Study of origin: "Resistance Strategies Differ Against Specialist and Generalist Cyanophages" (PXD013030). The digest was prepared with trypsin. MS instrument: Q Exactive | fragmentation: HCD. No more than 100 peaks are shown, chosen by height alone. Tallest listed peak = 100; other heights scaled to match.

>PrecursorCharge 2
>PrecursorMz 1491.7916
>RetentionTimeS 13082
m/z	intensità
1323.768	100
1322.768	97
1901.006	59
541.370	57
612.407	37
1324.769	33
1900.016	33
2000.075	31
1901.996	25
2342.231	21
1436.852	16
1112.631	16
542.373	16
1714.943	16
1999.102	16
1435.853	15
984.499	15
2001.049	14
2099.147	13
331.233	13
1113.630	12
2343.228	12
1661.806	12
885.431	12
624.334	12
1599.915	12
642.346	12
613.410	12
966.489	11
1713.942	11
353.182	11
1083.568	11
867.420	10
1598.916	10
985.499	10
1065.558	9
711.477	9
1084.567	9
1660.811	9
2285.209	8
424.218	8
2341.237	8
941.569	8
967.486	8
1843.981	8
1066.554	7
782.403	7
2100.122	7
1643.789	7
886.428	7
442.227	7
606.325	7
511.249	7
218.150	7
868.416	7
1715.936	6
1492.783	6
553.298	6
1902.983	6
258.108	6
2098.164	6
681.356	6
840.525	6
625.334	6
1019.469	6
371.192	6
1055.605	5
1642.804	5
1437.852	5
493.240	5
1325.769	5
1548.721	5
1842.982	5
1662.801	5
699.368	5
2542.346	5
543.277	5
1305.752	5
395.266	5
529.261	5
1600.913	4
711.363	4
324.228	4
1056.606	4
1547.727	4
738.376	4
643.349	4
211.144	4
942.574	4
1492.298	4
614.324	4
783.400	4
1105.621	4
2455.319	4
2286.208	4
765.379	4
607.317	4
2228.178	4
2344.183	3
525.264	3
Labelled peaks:
| m/z | ion |
|---|---|
| 218.150 | y2 +AK |
| 331.233 | y3 +I |
| 541.370 | y5 +PI |
| 612.407 | y6 +A |
| 711.477 | y7 +V |
| 840.525 | y8 +E |
| 941.569 | y9 +T |
| 1055.605 | y10 +N |
| 1112.631 | y11 +G |
| 1322.768 | y13 +PL |
| 1435.853 | y14 +L |
| 1598.916 | y15 +Y |
| 1713.942 | y16 +D |
| 1842.982 | y17 +E |
| 1900.016 | y18 +G |
| 2341.237 | y23 |
| 258.108 | b2 +EQ |
| 371.192 | b3 +L |
| 442.227 | b4 +A |
| 529.261 | b5 +S |
| 642.346 | b6 +L |
| 699.368 | b7 +G |
| 885.431 | b9 +GE |
| 984.499 | b10 +V |
| 1083.568 | b11 +V |
| 1547.727 | b15 |
| 1660.811 | b16 +L |
| 1305.752 | y13-NH3 |
| 353.182 | b3-H2O |
| 424.218 | b4-H2O |
| 511.249 | b5-H2O |
| 624.334 | b6-H2O |
| 681.356 | b7-H2O |
| 738.376 | b8-H2O |
| 867.420 | b9-H2O |
| 966.489 | b10-H2O |
| 1065.558 | b11-H2O |
| 1642.804 | b16-H2O |
| 1643.789 | b16-NH3 |
| 211.144 | internal-LP |
| 324.228 | internal-LPL |
| 395.266 | internal-APII |
| 542.373 | y5 isotope |
| 613.410 | y6 isotope |
| 625.334 | b6-H2O isotope |
| 643.349 | b6 isotope |
| 868.416 | b9-H2O isotope |
| 886.428 | b9 isotope |
| 942.574 | y9 isotope |
| 967.486 | b10-H2O isotope |
| 985.499 | b10 isotope |
| 1056.606 | y10 isotope |
| 1066.554 | b11-H2O isotope |
| 1084.567 | b11 isotope |
| 1113.630 | y11 isotope |
| 1323.768 | y13 isotope |
| 1324.769 | y13 2nd isotope |
| 1325.769 | y13 3rd isotope |
| 1436.852 | y14 isotope |
| 1437.852 | y14 2nd isotope |
| 1548.721 | b15 isotope |
| 1599.915 | y15 isotope |
| 1600.913 | y15 2nd isotope |
| 1661.806 | b16 isotope |
| 1662.801 | b16 2nd isotope |
| 1714.943 | y16 isotope |
| 1715.936 | y16 2nd isotope |
| 1843.981 | y17 isotope |
| 1901.006 | y18 isotope |
| 1901.996 | y18 2nd isotope |
| 2342.231 | y23 isotope |
| 2343.228 | y23 2nd isotope |
Sequence: EQLASLGGEVVGEDYLPLGNTEVAPIIAK - confident
Modifications: none
Error: +3.0 ppm
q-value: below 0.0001
Residues whose order the peaks leave open: E1-Q2, G8-E9, P17-L18, P25-I26, A28-K29